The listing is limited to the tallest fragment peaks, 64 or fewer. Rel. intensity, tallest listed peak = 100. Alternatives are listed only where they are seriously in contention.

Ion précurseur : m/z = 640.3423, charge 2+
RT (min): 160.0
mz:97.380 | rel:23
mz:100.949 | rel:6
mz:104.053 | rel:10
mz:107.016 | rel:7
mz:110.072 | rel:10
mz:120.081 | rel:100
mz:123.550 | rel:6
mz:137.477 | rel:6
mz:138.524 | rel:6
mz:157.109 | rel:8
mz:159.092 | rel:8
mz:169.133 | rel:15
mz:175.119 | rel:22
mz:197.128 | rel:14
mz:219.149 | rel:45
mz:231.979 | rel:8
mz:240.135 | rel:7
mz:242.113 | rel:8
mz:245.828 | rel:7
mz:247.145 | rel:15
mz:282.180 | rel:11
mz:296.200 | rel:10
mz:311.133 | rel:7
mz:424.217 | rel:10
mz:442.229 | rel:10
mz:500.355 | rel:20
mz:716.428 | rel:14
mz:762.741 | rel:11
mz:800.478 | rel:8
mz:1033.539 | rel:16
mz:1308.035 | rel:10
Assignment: FVMADTDVLIR (80%) / anything else (20%)
Observed mass: 1278.670 Da
Ion assignments:
120.08	F immonium
219.15	a2
175.12	y1
500.36	y4
1033.54	y9
247.15	b2
716.43	y6
104.05	M immonium
157.11	y1-H2O

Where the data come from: Sample: Chlamydomonas reinhardtii. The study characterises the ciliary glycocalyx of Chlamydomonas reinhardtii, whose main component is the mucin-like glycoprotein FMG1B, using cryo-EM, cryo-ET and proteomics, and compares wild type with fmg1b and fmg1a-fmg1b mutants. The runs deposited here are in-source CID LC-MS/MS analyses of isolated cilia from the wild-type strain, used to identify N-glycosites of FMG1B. Conditions of this sample: strain: M32; genotype: wild type; material: isolated cilia. Proteins were digested with trypsin. Precursors were fragmented using HCD; instrument: Q Exactive HF.